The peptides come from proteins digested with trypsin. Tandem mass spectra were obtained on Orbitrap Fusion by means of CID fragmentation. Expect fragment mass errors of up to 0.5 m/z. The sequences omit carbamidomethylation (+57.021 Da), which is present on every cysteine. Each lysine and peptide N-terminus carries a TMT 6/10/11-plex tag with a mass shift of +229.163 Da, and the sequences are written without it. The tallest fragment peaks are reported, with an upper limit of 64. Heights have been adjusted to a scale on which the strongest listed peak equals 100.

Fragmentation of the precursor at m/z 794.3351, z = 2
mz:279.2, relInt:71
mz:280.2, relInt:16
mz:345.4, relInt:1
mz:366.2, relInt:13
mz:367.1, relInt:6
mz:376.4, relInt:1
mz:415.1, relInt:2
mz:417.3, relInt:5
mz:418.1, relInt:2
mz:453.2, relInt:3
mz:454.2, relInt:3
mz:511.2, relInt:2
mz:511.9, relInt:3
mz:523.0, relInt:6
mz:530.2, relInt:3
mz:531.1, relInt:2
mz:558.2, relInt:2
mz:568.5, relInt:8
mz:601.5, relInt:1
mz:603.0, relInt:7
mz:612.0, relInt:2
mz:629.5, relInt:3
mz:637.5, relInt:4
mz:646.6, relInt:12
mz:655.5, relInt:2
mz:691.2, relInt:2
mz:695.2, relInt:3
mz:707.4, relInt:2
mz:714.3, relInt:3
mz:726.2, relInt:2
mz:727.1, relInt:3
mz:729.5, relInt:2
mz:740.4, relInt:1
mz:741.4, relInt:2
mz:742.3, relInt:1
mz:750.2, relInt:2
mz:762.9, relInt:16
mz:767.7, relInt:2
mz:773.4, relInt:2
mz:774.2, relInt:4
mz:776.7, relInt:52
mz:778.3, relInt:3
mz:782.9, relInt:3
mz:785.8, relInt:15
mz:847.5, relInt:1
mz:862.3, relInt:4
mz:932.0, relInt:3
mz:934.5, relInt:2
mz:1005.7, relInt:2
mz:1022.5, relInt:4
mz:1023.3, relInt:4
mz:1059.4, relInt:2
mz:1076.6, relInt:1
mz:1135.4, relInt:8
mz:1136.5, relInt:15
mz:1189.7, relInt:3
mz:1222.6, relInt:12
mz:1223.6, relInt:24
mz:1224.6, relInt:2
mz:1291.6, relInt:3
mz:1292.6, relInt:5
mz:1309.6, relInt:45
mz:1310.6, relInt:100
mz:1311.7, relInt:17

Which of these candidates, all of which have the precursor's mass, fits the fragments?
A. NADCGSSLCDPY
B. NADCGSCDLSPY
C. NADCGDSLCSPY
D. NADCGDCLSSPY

D
Tally of matched b and y ions: 4 for A, 6 for B, 8 for C and 11 for D.

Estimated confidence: 0.99
Peak labels: y2 (279.2), y3 (366.2), y4 (453.2), b6 (862.3), b7 (1022.5), b8 (1135.4), b9 (1222.6), b10-18 (1291.6), b10-17 (1292.6), b10 (1309.6)